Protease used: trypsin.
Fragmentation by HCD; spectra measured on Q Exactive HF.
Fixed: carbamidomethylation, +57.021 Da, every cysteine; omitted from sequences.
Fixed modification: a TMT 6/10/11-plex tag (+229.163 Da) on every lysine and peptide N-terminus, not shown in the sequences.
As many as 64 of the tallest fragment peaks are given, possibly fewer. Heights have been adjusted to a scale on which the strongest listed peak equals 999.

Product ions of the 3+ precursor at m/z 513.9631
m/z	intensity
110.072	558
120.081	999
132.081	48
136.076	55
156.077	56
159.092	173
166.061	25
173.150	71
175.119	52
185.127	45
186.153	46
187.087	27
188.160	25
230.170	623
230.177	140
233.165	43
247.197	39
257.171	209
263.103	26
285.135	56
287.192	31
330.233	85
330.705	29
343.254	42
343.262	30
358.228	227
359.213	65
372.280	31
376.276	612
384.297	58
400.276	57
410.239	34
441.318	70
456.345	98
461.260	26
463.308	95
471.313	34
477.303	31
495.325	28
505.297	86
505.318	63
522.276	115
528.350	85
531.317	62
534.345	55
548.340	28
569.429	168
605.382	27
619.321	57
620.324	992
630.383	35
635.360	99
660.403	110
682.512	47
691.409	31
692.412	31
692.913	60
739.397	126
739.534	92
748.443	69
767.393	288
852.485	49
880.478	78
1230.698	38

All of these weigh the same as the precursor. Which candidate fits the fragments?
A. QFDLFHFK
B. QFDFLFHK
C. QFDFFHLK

B

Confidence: 99%
What each peak is: 110.072 -> imm(H), 120.081 -> imm(F), 230.170 -> intact tag, 257.171 -> y2^2, 263.103 -> int(FD), 285.135 -> int(FH), 330.233 -> a1, 330.705 -> y3^2, 358.228 -> b1, 376.276 -> y1, 477.303 -> a2, 495.325 -> y2-18, 505.297 -> b2, 620.324 -> b3, 660.403 -> y3, 739.397 -> a4, 767.393 -> b4, 852.485 -> a5, 880.478 -> b5